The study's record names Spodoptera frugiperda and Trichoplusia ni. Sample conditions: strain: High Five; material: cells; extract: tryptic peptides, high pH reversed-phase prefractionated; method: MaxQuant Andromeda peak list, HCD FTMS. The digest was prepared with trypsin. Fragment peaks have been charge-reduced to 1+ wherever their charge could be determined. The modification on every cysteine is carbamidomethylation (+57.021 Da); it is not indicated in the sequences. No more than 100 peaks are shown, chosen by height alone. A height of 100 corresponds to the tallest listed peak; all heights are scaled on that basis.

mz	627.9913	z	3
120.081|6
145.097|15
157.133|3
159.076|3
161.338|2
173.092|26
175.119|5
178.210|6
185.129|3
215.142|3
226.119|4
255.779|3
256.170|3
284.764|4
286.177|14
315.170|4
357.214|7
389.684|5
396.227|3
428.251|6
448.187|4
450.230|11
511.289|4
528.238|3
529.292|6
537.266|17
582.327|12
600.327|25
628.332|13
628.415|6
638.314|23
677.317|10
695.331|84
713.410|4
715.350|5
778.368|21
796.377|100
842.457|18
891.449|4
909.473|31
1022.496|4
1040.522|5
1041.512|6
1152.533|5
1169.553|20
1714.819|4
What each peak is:
175.119	y1
450.230	y4
537.266	y5
638.314	y6
695.331	y7
796.377	y8
909.473	y9
1040.522	y10
1169.553	y11
173.092	b2
286.177	b3
357.214	b4
529.292	b6
600.327	b7
713.410	b8
842.457	b9
677.317	y7-H2O
778.368	y8-H2O
389.684	y8-H2O^2
891.449	y9-H2O
1022.496	y10-H2O
1152.533	y11-NH3
511.289	b6-H2O
582.327	b7-H2O
145.097	a2
157.133	internal-AI-CO
159.076	internal-TG
185.129	internal-AI
Peptide candidates:
#1 TAIATAAIEMLTGTSSTSR (secure)
PTMs: none; Molecular formula: C77H136N22O30S; Calculated monoisotopic mass: 1880.9513 Da; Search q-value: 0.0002; Precursor neutral mass: 1880.952 Da; Order not shown by the fragments: T1-A2, T5-A6, S16-S18